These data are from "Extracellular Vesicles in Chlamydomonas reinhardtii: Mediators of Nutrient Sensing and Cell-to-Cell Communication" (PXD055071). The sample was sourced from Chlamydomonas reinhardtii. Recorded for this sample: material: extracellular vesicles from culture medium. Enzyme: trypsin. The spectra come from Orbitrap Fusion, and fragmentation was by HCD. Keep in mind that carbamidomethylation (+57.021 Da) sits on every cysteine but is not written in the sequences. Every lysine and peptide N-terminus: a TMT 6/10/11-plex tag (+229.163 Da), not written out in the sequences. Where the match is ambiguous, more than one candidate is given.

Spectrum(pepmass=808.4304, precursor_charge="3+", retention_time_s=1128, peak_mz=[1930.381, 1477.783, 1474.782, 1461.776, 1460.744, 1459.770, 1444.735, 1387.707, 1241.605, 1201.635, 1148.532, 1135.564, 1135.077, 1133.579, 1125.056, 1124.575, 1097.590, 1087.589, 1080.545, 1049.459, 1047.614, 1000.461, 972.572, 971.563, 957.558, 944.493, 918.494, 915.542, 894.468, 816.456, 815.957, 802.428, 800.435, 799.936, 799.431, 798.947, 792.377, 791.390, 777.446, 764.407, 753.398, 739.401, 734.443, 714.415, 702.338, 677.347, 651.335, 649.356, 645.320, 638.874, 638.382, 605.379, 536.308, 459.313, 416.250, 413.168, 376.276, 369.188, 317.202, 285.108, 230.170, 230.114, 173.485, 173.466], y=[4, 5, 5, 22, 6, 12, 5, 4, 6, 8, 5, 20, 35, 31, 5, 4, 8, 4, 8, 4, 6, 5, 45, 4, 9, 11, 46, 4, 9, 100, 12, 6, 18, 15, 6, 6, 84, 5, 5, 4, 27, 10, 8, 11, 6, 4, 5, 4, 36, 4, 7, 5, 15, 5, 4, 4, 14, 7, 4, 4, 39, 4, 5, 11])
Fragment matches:
y1 +K 376.276
y2 +C 536.308
y3 +D 651.335
y6 +PGI 918.494
y7^2 +K 638.382
y10^2 +PCV 816.456
b1 +S 317.202
b4 +TCV 677.347
b5 +D 792.377
b7 +PC 1049.459
b8 +V 1148.532
b9^2 +K 753.398
b13^2 944.493
a4 649.356
parent-H2O^3 802.428
int PCVK 714.415
tag ion 230.170
Best match: STCVDPCVKPGIDCK
Match confidence: 0.99
Precursor mass error: +2.7 ppm; Intensity explained: 46%; Bonds covered: 9 of 14; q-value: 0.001; Protein match: Uncharacterized protein (CHLRE_16g668700v5, A0A2K3CUE0); Residues: 214-228; Organism: Chlamydomonas reinhardtii; Measured neutral mass: 2422.269 Da; Order not fixed by the main ion series: T2-V4, P6-C7, P10-I12